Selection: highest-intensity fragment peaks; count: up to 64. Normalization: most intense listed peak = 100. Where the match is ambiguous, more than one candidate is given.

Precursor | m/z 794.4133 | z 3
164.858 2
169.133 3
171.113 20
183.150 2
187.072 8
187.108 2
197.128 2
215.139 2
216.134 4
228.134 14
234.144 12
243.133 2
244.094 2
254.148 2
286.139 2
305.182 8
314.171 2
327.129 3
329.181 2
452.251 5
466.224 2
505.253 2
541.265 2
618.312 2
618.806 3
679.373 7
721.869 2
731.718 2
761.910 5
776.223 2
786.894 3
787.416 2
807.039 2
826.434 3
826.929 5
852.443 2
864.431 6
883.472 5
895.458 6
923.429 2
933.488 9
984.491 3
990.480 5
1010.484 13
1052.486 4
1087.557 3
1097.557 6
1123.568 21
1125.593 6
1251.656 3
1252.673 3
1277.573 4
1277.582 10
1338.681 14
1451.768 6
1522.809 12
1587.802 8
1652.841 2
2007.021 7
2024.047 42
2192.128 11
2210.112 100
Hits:
1) AVGEGTTLEALSKLDTDNLFASK selected as M+1	99%
Monoisotopic mass: 2379.2169 Da
Share of listed intensity explained: 75%
Bond coverage: 16 of 22
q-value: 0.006
Neutral mass: 2380.218 Da (M+1 peak)
Fragment matches: 171.113 -> b2 | 187.072 -> int. GE | 197.128 -> int. TL-H2O | 215.139 -> int. TL | 216.134 -> y2-H2O | 228.134 -> b3 | 234.144 -> y2 | 243.133 -> int. LE | 244.094 -> int. GEG | 286.139 -> int. VGE | 305.182 -> y3 | 314.171 -> int. LEA | 452.251 -> y4 | 679.373 -> y6 | 761.910 -> y14++ | 826.434 -> y15++ | 826.929 -> y15++ isotope | 895.458 -> y8 | 933.488 -> y17++ | 1010.484 -> y9 | 1123.568 -> y10 | 1251.656 -> y11 | 1338.681 -> y12 | 1451.768 -> y13 | 1522.809 -> y14 | 2007.021 -> y19-NH3 | 2024.047 -> y19 | 2192.128 -> y21-H2O | 2210.112 -> y21

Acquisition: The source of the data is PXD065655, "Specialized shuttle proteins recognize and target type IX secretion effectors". Sampled organism(s): Flavobacterium johnsoniae. Sample conditions: strain: CJ1827 (streptomycin-resistant derivative of ATCC 17061); material: cell lysate; medium: Casitone Yeast Extract (CYE); extract: anti-GFP co-immunoprecipitation after DSSO cross-linking. The protein sample was treated with trypsin for digestion. Acquisition instrument: Q Exactive Plus. Multiply charged fragments may be listed at their singly charged m/z, since the data were charge-deconvoluted.